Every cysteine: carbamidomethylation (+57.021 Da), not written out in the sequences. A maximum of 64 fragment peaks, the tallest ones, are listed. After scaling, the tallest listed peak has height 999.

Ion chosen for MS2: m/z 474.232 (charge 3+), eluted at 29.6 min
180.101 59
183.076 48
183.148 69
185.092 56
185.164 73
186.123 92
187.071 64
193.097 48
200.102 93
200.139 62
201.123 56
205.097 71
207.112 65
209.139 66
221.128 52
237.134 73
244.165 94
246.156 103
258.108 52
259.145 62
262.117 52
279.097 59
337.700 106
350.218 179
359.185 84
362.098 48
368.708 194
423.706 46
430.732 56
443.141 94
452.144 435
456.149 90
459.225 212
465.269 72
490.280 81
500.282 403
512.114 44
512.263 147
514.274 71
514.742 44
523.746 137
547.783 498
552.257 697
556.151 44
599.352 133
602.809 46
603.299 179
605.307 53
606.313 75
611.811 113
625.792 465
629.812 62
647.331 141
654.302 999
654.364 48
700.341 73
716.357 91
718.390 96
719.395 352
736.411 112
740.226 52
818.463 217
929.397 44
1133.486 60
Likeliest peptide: LGFGEAEAEARDR [secure]
Modified residues: none
Cleavages seen: 8 of 12
From protein: Large ribosomal subunit protein uL29m (CTHT_0029680, G0S8F3)
Protein positions: 176-188
Protein's organism: Chaetomium thermophilum
Observed mass: 1419.674 Da
Order taken from the database: A8-E9, A10-R13
Peak identities: y12++ at 654.302; y10++ at 552.257; y11++ at 625.792; y8++ at 459.225; y9++ at 523.746; y6++ at 359.185; y6-NH3+ at 700.341; y4++ at 259.145; internal-GFG at 262.117; internal-GEA at 258.108; y7++ at 423.706; y9-H2O++ at 514.742

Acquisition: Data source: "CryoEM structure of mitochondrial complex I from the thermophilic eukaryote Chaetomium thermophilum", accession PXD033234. The sample originates from Thermochaetoides thermophila. The sample: material: purified mitochondrial complex I. The protease used was trypsin. Spectra were acquired by HCD fragmentation; the instrument was Orbitrap Fusion Lumos.